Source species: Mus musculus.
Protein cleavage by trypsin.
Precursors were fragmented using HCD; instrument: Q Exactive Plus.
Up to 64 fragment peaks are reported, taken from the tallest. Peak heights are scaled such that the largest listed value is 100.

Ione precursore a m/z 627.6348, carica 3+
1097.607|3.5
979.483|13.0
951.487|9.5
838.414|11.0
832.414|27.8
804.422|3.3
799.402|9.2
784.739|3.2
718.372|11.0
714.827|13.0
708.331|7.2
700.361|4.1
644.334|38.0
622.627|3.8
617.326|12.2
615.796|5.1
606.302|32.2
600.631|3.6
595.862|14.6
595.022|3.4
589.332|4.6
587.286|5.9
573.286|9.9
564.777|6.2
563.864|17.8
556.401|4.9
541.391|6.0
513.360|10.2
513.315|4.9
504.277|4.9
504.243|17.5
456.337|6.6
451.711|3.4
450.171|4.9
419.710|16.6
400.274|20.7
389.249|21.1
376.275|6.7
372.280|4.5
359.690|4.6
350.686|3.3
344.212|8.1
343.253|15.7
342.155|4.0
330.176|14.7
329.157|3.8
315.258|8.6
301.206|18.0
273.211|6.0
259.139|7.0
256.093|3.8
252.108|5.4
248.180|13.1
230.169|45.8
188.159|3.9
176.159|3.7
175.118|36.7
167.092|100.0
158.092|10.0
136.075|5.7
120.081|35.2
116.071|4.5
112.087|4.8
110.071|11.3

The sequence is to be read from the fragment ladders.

Given a precursor m/z of 627.6348 and a charge of 3+, the neutral mass equals 1879.883 Da.

Here is the y series, read from the C-terminus and starting from water plus a proton (19.018):
y1 175.118: +156.100 = R
y3 389.249: +214.131 = a gap consistent with L/I + T
y4 504.277: +115.028 = D
y6 708.331: +204.054 = a gap consistent with G + M(+15.99)
Spacing between the final y ion and MH+: 1172.56 = a gap that this step does not resolve

Stepping through the b ions from the N-terminus, beginning from a proton (1.007):
b1 344.212: +343.205 = N with the terminal +229.16
b2 504.243: +160.031 = C(+57.02)
b3 617.326: +113.083 = L/I
b4 718.372: +101.046 = T
b5 832.414: +114.042 = N
b6 979.483: +147.069 = F

Between the cleavages of b 979.483 and y 708.331, by the precursor mass: 194.08 = H(+57.02)

These singly charged ions give only part of the sequence: (tmt)-NC(cam)LTNFH(cam){204.054}D{214.131}R. Leu and Ile weigh the same, so both are written L.

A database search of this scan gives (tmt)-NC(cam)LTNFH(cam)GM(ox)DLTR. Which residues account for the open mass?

GM(ox) weighs 204.057, for the gap of 204.054.
LT weighs 214.132, for the gap of 214.131.
Whole peptide: calculated 1879.887 Da, measured 1879.883.

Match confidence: probable
Ion assignments: y1 at 175.118, y3 at 389.249, y4 at 504.277, y6 at 708.331, y7(2+) at 451.711, b1 at 344.212, b2 at 504.243, b3 at 617.326, b4 at 718.372, b5 at 832.414, b6 at 979.483, b7(2+) at 587.286, b8(2+) at 615.796, y1-NH3 at 158.092, y2-NH3 at 259.139, y6-CH4SO at 644.334, y7-CH4SO at 838.414, y7-CH4SO(2+) at 419.710, b4-H2O at 700.361, a3 at 589.332, a5 at 804.422, a6 at 951.487, prec-CH4SO(3+) at 606.302, immonium H at 110.071, immonium R-NH3 at 112.087, immonium F at 120.081, tag ion at 230.169